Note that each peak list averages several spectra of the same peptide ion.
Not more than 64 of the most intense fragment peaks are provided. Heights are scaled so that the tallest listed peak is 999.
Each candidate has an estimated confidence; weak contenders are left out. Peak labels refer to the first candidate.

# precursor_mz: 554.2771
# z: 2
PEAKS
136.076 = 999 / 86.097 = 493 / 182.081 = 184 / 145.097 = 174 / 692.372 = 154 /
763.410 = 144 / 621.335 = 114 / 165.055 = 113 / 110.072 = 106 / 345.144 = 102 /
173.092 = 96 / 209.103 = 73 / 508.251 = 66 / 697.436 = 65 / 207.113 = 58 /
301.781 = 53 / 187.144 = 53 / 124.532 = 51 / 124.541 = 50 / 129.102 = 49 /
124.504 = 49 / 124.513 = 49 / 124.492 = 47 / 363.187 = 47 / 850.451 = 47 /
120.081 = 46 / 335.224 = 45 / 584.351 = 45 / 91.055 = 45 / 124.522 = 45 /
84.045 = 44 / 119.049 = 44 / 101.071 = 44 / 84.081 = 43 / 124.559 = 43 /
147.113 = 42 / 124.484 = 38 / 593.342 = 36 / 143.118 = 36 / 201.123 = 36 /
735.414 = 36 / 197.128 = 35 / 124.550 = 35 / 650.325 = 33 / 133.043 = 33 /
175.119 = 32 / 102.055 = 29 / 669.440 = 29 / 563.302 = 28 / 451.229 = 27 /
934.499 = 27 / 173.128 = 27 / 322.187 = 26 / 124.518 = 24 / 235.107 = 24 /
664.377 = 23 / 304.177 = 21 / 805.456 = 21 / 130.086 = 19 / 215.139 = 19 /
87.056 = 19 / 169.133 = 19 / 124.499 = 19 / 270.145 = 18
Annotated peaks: 136.076 [immonium Y]; 86.097 [immonium L/I]; 182.081 [y1]; 692.372 [b7]; 763.410 [b8]; 621.335 [b6]; 110.072 [immonium H]; 345.144 [y2]; 209.103 [b2]; 508.251 [b5]; 207.113 [internal-AY-CO]; 84.045 [immonium E-H2O]; 593.342 [a6]; 735.414 [a8]; 102.055 [immonium E]; 451.229 [b4]; 322.187 [b3]; 235.107 [internal-AY]; 664.377 [a7]; 304.177 [b3-H2O]
Sequence: HALEGIAAYY
Confidence: confident, 99%
Mods: none
Chemical formula: C52H74N12O15
Calculated mass: 1106.5397 Da
Explained intensity: 59%
Protein's organism: Escherichia coli
Residues the ladder does not order: H1-A2

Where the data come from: The sample derives from Escherichia coli. How were the ions fragmented? By HCD.